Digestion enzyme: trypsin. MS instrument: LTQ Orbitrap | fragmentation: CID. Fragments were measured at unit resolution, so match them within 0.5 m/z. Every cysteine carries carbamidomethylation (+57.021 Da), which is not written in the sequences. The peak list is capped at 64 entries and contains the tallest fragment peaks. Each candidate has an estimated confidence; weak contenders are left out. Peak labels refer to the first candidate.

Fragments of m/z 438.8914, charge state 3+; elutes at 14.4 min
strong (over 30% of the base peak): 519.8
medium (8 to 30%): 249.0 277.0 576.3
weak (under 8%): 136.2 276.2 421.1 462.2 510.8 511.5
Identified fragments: 136.2 imm. Y; 249.0 a2; 276.2 y2; 277.0 b2; 510.8 y8-H2O++; 519.8 y8++
Top candidate: [Acetyl]-M[Oxidation]SRYRSVTTR - 60%
Neutral mass: 1313.652 Da